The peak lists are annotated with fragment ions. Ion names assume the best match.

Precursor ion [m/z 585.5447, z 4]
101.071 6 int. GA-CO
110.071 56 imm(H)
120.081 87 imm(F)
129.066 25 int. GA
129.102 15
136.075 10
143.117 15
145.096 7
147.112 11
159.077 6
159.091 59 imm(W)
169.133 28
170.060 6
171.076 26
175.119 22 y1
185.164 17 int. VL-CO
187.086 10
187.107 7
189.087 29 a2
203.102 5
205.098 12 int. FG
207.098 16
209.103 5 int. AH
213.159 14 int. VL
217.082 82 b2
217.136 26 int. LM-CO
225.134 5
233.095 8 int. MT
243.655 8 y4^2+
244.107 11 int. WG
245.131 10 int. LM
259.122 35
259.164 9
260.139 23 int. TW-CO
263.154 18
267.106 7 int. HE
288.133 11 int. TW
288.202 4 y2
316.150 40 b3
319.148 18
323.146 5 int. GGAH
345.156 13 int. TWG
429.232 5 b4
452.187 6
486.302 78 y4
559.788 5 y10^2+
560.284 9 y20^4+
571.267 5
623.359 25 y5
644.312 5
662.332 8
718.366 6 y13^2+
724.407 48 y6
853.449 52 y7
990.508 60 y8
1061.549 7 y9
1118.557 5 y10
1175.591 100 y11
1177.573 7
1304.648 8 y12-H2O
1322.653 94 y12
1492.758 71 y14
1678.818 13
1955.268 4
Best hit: TDVLMTWGLFGGAHETHPTLR (confidence 99%)
Elemental formula: C105H159N29O30S
Calculated mass: 2338.1528 Da
Precursor mass error: -1.3 ppm
Explained intensity: 80%
Bond coverage: 17 of 20
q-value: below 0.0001
Protein match: Lipoprotein (HMPREF9195_01508, A0AA87NQS1)
Location: 127-147
Neutral mass: 2338.150 Da

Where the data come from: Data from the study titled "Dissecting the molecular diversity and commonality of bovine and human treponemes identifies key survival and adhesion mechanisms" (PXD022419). Experimental condition: material: cell pellet. Proteins were subjected to digestion with trypsin. The instrument in this experiment was Q Exactive.